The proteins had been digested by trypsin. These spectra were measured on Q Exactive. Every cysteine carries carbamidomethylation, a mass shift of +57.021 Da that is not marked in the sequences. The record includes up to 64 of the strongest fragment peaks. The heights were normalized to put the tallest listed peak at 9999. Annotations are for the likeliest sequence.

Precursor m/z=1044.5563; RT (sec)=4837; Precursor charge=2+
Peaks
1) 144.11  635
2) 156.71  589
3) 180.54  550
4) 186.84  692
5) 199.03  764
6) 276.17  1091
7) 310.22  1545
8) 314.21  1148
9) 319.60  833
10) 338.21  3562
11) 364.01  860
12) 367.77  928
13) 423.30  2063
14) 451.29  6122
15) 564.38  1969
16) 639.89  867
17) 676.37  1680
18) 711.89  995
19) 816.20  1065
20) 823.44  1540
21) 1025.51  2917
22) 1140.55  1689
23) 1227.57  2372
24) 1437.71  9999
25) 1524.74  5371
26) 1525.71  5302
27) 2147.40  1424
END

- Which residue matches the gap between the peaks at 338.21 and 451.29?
  Here the gap is 113.08, a match for leucine or isoleucine (L/I) with its residue mass of 113.08.

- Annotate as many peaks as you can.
  276.17 -> y2; 676.37 -> y6; 823.44 -> y7; 1025.51 -> y9; 1140.55 -> y10; 1227.57 -> y11; 1437.71 -> y13; 1524.74 -> y14; 338.21 -> b3; 451.29 -> b4; 564.38 -> b5; 310.22 -> a3; 423.30 -> a4; 314.21 -> internal-ILS

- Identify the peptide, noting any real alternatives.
  1. [Gln->pyro-Glu]-QIIILSPISDAMFTGLETR, 99%

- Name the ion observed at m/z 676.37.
  The peak at m/z 676.37 belongs to y6, i.e. the last 6 residues (TGLETR), charge 1+.